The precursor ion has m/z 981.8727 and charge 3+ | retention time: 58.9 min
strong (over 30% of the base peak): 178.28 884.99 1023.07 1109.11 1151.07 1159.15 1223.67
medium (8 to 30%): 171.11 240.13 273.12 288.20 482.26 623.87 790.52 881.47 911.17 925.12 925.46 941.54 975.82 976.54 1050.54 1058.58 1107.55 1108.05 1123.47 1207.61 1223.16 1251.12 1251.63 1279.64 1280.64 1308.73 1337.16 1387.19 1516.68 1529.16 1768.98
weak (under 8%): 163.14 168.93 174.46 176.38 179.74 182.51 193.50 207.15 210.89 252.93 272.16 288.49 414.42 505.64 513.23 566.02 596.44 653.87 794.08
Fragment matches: {"272.16": "VTA internal", "273.12": "TNG internal", "288.20": "y2", "482.26": "b5-NH3", "881.47": "b9-H2O", "884.99": "y16 2+", "941.54": "y17 2+", "1023.07": "y18 2+", "1058.58": "y19 2+", "1109.11": "y20 2+", "1223.16": "y22 2+", "1223.67": "y22 2+ M+1", "1768.98": "y16"}
Best candidate: LTNGIEVTAYIPGIGHNLQEHSVVLIR [very likely]
Modifications: none; Calculated monoisotopic mass: 2942.5978 Da; Mass error: -0.5 ppm; Share of listed intensity explained: 33%; Bond coverage: 7 of 26; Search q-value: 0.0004; Neutral mass: 2942.596 Da

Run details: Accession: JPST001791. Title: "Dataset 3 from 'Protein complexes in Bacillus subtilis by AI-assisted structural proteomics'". Sample from Bacillus subtilis subsp. subtilis str. 168. Recorded for this sample: strain: 168; material: cells, soluble proteome; treatment: in-cell crosslinking with DSSO; extract: crosslinked peptides enriched by cation exchange and size exclusion chromatography. The proteins underwent trypsin digestion. Spectra from Orbitrap Fusion Lumos.